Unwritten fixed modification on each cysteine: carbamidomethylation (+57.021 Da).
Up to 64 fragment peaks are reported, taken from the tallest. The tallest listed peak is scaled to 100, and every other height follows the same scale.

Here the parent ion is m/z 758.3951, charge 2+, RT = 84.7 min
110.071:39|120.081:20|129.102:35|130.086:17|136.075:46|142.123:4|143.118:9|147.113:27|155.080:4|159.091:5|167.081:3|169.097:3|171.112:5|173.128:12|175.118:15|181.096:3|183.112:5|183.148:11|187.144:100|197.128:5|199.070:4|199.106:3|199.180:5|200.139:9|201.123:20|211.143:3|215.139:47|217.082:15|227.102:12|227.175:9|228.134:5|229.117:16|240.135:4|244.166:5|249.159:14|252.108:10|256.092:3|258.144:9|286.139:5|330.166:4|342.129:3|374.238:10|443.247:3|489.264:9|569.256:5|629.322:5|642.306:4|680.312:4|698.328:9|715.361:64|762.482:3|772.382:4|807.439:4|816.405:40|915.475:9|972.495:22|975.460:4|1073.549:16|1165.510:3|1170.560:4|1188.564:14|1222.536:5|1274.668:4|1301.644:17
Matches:
1. TILDTGVTPEDNLK [90%]
Chemical formula: C65H110N16O25
Calculated monoisotopic mass: 1514.7828 Da
Matched intensity: 72%
Bond coverage: 10 of 13
Precursor neutral mass: 1514.776 Da
Residues the ladder does not order: T1-I2, P9-E10, N12-L13
Fragment assignments: 147.113 [y1], 374.238 [y3], 489.264 [y4], 715.361 [y6], 816.405 [y7], 915.475 [y8], 972.495 [y9], 1073.549 [y10], 1188.564 [y11], 1301.644 [y12], 215.139 [b2], 443.247 [b4], 129.102 [y1-H2O], 130.086 [y1-NH3], 698.328 [y6-NH3], 1170.560 [y11-H2O], 197.128 [b2-H2O], 187.144 [a2], 171.112 [internal-TP-CO], 173.128 [internal-VT-CO], 181.096 [internal-TP-H2O], 183.112 [internal-VT-H2O], 199.070 [internal-DT-H2O], 199.106 [internal-TP], 199.180 [internal-IL-CO], 200.139 [internal-NL-CO], 201.123 [internal-VT], 217.082 [internal-DT], 227.102 [internal-PE], 227.175 [internal-IL], 228.134 [internal-NL], 229.117 [internal-LD], 240.135 [internal-TGV-H2O], 258.144 [internal-TGV], 330.166 [internal-LDT], 342.129 [internal-PED], 569.256 [internal-PEDNL]

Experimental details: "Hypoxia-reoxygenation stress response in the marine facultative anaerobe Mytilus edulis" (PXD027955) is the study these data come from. The sample derives from Mytilus edulis. Sample conditions: material: digestive gland mitochondria; extract: phosphoprotein enrichment; treatment: hypoxia-reoxygenation (10 min anoxia, 15 min reoxygenation). Proteins were cut into peptides with trypsin. The mass spectrometer used for acquisition was Q Exactive.